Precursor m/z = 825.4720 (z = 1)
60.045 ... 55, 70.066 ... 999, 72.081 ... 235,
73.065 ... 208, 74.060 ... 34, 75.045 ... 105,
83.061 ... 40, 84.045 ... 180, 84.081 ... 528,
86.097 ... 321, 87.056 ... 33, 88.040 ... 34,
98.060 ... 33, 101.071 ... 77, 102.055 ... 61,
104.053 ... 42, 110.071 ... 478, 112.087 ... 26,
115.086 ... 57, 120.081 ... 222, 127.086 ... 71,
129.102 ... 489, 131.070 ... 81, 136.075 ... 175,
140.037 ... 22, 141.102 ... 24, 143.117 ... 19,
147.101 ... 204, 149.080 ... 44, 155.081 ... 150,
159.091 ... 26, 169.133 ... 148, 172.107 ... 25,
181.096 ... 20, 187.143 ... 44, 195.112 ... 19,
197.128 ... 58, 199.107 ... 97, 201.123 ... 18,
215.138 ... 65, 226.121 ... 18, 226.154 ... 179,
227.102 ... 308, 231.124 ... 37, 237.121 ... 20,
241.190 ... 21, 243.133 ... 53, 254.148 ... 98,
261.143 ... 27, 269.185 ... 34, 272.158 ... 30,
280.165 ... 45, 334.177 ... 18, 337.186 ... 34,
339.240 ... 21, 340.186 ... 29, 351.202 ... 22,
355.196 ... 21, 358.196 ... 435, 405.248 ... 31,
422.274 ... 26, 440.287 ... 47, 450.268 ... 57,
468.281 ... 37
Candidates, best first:
#1 TLGPVPEI	98%
Theoretical neutral mass: 824.4644 Da | Precursor mass error: +0.4 ppm | Explained intensity: 38% | Bond coverage: 4 of 7 | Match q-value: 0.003 | Protein's organism: Homo sapiens | Order not shown by the fragments: T1-L2, P4-V5, E7-I8
Labelled peaks:
ion	m/z
imm(P)	70.066
y3	358.196
imm(L/I)	86.097
imm(V)	72.081
imm(E-H2O)	84.045
internal GPV	254.148
b2	215.138
imm(E)	102.055
b5-H2O	450.268
y2-H2O	243.133
a5	440.287
a2	187.143
b5	468.281
a1	74.060
b3	272.158
y3-H2O	340.186
y2	261.143
b4-H2O	351.202

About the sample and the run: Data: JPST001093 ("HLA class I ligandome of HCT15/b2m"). The sample is from Homo sapiens. No protease was used to prepare these peptides. The measurements were made on Q Exactive.